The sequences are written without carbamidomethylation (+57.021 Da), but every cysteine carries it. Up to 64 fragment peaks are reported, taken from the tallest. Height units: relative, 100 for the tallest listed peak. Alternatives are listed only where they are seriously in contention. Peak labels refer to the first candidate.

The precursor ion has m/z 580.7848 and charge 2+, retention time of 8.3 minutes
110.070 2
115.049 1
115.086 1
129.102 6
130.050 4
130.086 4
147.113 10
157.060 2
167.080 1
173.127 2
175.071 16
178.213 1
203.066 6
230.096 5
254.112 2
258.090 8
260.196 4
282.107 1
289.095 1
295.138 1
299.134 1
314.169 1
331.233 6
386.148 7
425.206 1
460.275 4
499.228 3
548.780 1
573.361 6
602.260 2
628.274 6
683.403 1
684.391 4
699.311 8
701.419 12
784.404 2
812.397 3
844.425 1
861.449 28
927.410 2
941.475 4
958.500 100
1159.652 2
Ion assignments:
ion	m/z
y1	147.11
y2	260.20
y3	331.23
y4	460.28
y5	573.36
y6	701.42
y7	861.45
y8	958.50
b2	203.07
y1-H2O	129.10
y1-NH3	130.09
y6-H2O	683.40
y6-NH3	684.39
y7-NH3	844.43
y8-NH3	941.48
b3-H2O	282.11
a2	175.07
int. PC-CO	230.10
int. PC	258.09
int. CQ	289.10
int. LEA	314.17
int. PCQ	386.15
int. PCQL	499.23
int. PCQLE	628.27
int. PCQLEA	699.31
Peptide: DSPCQLEALK, 99%
Modifications: only the fixed ones | Formula: C48H81N13O18S | Mass error: +0.6 ppm | Backbone bonds with an ion: 8 of 9 | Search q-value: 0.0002

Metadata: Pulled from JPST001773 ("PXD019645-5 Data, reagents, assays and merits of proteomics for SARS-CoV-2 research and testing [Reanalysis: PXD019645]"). Protease for the digest: trypsin. Recorded on Orbitrap Fusion Lumos.